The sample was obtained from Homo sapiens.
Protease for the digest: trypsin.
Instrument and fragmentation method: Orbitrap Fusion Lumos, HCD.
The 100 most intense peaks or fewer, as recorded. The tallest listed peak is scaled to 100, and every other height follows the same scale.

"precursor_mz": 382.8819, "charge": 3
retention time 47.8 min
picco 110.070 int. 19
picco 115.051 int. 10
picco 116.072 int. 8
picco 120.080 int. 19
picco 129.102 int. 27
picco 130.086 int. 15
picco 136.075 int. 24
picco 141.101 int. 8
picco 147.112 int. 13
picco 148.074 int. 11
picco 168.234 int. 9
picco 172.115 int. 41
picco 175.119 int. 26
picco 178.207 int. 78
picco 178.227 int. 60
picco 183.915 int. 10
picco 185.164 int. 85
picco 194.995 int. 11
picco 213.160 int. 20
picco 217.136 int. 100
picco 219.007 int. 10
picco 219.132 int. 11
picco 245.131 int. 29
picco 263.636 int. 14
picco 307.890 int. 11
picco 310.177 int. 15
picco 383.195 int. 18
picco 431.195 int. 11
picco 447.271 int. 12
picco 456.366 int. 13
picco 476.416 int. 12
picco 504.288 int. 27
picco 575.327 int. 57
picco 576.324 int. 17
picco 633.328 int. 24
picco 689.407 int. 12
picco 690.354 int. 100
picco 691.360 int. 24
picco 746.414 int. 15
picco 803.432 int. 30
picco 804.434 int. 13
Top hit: MLVIDASK[GG]R (0.99)
Chemical formula: C48H87N15O15S | Precursor mass error: +1.0 ppm | Bonds covered: 6 of 8 | From protein: Mitogen-activated protein kinase 8 (MAPK8, P45983) | Taxon: Homo sapiens
Annotation:
175.119 y1+ +R
504.288 y3+ +SK[GG]
575.327 y4+ +A
690.354 y5+ +D
803.432 y6+ +I
245.131 b2+ +ML
217.136 a2+
691.360 y5+ isotope
804.434 y6+ isotope